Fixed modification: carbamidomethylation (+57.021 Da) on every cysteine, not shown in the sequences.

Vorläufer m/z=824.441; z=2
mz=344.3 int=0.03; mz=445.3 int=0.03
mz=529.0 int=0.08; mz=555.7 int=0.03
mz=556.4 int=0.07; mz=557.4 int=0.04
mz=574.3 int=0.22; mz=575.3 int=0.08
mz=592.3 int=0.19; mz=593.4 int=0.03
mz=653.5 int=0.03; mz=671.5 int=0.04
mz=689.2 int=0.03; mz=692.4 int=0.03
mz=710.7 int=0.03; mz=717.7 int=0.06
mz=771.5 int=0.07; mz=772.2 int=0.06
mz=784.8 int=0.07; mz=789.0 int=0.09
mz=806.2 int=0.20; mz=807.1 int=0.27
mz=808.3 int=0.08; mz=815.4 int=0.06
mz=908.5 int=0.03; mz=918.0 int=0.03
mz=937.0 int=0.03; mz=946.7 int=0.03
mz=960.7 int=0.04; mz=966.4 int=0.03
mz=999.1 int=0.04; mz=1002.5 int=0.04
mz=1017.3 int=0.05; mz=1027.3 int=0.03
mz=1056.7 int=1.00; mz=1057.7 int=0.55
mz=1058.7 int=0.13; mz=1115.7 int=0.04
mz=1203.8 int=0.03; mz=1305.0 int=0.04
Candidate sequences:
1) TIETFPPIVFAGEAR [high, 90%]
Formula: C77H118N18O22; Explained intensity: 59%; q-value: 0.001
Peak labels: 344.3 = b3+, 445.3 = b4+, 529.0 = y10++, 574.3 = b5-H2O+, 575.3 = b5-H2O+ isotope, 592.3 = b5+, 593.4 = b5+ isotope, 671.5 = b6-H2O+, 689.2 = b6+, 717.7 = y13++, 1056.7 = y10+, 1057.7 = y10+ isotope, 1203.8 = y11+, 1305.0 = y12+

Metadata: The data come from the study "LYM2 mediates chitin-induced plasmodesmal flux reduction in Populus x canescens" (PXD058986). Origin (species): Populus tremula x Populus alba. Conditions of this sample: strain: INRA 717-1B4; material: leaf; extract: chitin bead affinity pull-down, SDS-PAGE gel slice in-gel tryptic digest. The digestion used trypsin. MS/MS acquired on LTQ Orbitrap Velos. Fragment m/z values are accurate only to about 0.5.